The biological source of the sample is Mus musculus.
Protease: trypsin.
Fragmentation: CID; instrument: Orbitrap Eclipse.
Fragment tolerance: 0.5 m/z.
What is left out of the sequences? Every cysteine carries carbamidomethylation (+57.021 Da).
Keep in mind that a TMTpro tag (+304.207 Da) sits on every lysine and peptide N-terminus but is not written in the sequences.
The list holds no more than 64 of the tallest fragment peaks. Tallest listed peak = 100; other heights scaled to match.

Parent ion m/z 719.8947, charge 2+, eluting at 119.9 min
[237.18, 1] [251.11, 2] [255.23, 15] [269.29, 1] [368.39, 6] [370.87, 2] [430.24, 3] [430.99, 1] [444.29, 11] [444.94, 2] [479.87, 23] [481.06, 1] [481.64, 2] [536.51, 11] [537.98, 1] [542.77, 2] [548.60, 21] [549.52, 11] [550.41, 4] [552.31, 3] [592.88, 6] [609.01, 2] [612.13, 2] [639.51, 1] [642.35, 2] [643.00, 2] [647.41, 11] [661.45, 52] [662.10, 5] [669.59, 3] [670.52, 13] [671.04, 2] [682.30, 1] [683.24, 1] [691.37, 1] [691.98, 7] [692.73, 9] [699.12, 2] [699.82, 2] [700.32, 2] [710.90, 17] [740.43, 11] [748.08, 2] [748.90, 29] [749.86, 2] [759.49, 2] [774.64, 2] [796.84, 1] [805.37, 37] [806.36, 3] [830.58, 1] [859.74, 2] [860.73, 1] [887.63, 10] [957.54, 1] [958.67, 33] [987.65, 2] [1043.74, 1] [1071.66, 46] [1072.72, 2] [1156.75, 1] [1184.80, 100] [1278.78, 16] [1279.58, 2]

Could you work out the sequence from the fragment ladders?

The precursor's neutral mass is 1437.775 Da, given m/z 719.8947 and charge 2+.

y ladder (C-terminus first), start = water + proton (19.018):
y2 255.23: +236.21 = a mass that would fit H + V
y3 368.39: +113.16 = L/I
y4 481.64: +113.25 = L/I
y5 552.31: +70.67 = A
y? 987.65: +435.34 = an unread stretch
What remains between the final y ion and the whole peptide (MH+)? 451.13 = F with the terminal +304.21

The b ions, taken from the N-terminus, build up from a proton (1.007):
b? 669.59: +668.58 = an unread stretch
b? 740.43: +70.84 = A
b? 887.63: +147.20 = F
b? 958.67: +71.04 = A
b? 1071.66: +112.99 = L/I
b? 1184.80: +113.14 = L/I
Remainder from the last b ion to MH+ minus water: 235.97 = a mass that would fit H + V

Between the cleavages of b 669.59 and y 987.65, by the precursor mass: 217.45 = a mass that would fit C(+57.02) + G

The steps fix F<gap 217.45>AFALL<gap 236.21>, where a mass stands for residues that they leave open. I and L are not distinguished.

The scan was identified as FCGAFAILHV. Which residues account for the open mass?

C[+57.0215]G weighs 217.052, for the gap of 217.45.
HV weighs 236.127, for the gap of 236.21.
Whole peptide: calculated 1437.776 Da, measured 1437.775.

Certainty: high
What each peak is: 255.23 -> y2, 368.39 -> y3, 481.64 -> y4, 552.31 -> y5, 661.45 -> b9^2, 669.59 -> b3, 710.90 -> prec-18^2, 740.43 -> b4, 887.63 -> b5, 958.67 -> b6, 987.65 -> y9, 1071.66 -> b7, 1072.72 -> b7 M+1, 1184.80 -> b8